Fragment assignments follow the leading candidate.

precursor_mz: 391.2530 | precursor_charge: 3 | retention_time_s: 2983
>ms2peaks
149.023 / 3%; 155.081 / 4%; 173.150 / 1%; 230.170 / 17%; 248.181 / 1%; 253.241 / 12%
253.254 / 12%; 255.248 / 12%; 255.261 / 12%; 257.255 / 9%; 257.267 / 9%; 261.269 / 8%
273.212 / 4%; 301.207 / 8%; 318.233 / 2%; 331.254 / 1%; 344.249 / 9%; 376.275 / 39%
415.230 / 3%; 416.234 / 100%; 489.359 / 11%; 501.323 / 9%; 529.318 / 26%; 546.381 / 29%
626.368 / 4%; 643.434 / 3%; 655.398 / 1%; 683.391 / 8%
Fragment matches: 376.275 y1 +K(tmt), 489.359 y2 +L, 546.381 y3 +G, 643.434 y4 +P, 301.207 b1 +(tmt)-A, 416.234 b2 +D, 529.318 b3 +L, 626.368 b4 +P, 683.391 b5 +G, 273.212 a1, 501.323 a3, 655.398 a5, 155.081 int PG, 230.170 whole tag
Putative peptide: (tmt)-ADLPGLK(tmt) [0.50] / (tmt)-ADIPGLK(tmt) [0.50]
Precursor neutral mass: 1170.737 Da

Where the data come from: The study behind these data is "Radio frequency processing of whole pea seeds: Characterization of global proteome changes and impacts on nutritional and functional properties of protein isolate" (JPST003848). Organism(s): Lathyrus oleraceus subsp. oleraceus. Conditions of this sample: material: seed protein isolate. Digested with trypsin. Spectrometer: Q Exactive.